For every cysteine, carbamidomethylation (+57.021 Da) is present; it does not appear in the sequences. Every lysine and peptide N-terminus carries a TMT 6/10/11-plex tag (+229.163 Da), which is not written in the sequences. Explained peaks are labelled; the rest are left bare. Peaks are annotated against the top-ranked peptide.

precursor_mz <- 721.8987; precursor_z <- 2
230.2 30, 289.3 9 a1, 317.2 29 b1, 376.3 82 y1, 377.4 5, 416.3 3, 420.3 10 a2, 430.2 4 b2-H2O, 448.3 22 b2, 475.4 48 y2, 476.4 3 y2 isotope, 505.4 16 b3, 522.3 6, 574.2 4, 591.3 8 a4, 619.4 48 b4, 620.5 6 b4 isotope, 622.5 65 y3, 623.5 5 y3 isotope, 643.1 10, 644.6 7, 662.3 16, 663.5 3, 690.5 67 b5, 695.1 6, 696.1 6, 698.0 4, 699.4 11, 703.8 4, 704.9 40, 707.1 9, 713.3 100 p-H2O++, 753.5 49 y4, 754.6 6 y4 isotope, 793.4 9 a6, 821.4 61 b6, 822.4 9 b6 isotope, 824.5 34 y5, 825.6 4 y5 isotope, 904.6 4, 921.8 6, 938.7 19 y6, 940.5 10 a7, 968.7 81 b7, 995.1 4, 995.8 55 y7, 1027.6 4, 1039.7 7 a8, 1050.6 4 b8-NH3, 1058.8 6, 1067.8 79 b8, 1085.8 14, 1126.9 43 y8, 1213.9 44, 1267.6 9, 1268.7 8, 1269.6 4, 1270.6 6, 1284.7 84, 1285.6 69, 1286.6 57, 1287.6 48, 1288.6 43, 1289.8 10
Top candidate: SMGNAMFVK
Confidence in the match: 0.99
Modifications: only the fixed ones
Error: +0.1 ppm
Explained intensity: 63%
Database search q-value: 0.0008
Protein match: Alpha-1-antichymotrypsin (SERPINA3, P01011)
Protein positions: 136-144
Protein's organism: Homo sapiens
Neutral mass: 1441.783 Da
Peptide ends: one end was not made by the enzyme

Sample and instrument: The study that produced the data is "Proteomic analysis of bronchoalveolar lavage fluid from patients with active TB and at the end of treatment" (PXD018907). Material from Homo sapiens was analysed. Conditions of this sample: material: bronchoalveolar lavage fluid supernatant; mixed groups: active TB pretreatment and end of treatment in one TMT set; extract: albumin and IgG depleted, C18 StageTip fractionated peptides; fraction: fraction 7. Digest: trypsin. The instrument in this experiment was Orbitrap Fusion Lumos; ions were fragmented by CID. Fragments were measured at unit resolution, so match them within 0.5 m/z.